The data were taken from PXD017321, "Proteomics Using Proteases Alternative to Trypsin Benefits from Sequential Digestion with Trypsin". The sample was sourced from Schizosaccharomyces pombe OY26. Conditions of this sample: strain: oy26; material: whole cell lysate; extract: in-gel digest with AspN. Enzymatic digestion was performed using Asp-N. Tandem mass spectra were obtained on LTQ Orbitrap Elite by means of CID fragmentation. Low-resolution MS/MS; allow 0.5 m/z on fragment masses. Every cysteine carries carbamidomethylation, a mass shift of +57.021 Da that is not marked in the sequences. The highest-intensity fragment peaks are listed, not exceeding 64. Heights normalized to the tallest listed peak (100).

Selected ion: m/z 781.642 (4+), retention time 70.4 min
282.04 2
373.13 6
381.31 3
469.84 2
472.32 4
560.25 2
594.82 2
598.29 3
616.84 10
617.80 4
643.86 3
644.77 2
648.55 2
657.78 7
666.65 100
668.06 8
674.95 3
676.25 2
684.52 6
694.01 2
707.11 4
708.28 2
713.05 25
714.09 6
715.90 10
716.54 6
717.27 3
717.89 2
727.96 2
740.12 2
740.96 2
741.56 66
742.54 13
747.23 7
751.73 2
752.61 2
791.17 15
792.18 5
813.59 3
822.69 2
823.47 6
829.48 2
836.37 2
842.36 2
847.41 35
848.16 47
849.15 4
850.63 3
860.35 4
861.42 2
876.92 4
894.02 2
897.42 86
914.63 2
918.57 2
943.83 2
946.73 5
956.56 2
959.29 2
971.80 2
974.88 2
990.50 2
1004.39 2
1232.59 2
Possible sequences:
#1 (+26)-DACVKTCEAGNVVIVGGGDTATVAKKYGKE - good, 85%
Theoretical neutral mass: 3122.5376 Da | Cleavages seen: 10 of 29 | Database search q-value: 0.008 | From protein: Phosphoglycerate kinase (pgk1, O60101) | Location: 354-383 | Species: Schizosaccharomyces pombe | Measured neutral mass: 3122.539 Da
Ions assigned: 666.65: b12++; 897.42: y18++; 741.56: y15++; 847.41: y17++; 713.05: y14++; 791.17: y16++; 715.90: b13++; 616.84: b11++; 823.47: y7; 373.13: b3; 946.73: y19++; 472.32: b4; 850.63: b16++; 1232.59: b11; 990.50: b8